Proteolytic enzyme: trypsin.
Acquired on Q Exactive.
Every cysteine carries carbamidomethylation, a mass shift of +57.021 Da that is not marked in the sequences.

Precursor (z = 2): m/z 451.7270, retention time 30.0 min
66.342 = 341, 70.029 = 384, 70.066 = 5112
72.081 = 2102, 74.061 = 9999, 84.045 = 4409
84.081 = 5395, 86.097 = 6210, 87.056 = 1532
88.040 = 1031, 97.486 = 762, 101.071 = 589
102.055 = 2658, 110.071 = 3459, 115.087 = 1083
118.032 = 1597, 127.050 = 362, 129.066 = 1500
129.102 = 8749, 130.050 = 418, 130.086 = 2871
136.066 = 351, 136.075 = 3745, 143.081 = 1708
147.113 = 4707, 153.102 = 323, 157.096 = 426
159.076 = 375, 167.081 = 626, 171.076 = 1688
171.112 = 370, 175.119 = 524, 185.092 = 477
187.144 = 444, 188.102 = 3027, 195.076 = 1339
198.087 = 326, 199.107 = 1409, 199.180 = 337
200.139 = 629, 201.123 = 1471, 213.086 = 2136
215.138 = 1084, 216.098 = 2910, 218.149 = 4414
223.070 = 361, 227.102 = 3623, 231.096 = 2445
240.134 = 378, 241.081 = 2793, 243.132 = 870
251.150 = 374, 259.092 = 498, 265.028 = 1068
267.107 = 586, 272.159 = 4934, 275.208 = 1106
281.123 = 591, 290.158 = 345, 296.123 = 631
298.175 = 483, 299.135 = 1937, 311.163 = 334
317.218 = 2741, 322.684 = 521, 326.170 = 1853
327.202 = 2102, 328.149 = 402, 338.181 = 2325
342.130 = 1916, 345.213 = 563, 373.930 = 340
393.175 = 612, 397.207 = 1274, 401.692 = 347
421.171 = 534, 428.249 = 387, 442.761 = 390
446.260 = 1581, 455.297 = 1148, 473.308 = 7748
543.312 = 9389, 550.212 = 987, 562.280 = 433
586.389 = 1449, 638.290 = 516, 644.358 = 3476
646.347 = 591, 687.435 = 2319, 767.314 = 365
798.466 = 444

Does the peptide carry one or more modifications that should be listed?
No, nothing to report.

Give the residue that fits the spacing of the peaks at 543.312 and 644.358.
A difference of 101.046 is observed; it matches threonine (T), residue mass 101.048.

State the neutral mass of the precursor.
Mass (neutral) 901.439 Da, computed as (m/z − 1.00728) × 2.

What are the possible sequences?
EETPEVAK - 99%

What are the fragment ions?
70.066	imm. P
72.081	imm. V
74.061	imm. T
84.045	imm. E-H2O
84.081	imm. K-NH3
102.055	a1
129.102	y1-H2O
130.086	y1-NH3
147.113	y1
200.139	y2-H2O
201.123	y2-NH3
218.149	y2
231.096	a2
241.081	b2-H2O
259.092	b2
272.159	y5²⁺
317.218	y3
322.684	y6²⁺
326.170	int PEV
328.149	int ETP
342.130	b3-H2O
397.207	int PEVA
428.249	y4-H2O
446.260	y4
543.312	y5
644.358	y6

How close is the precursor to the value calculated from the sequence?
Using the theoretical m/z of 451.7269, one obtains an error of +0.2 ppm.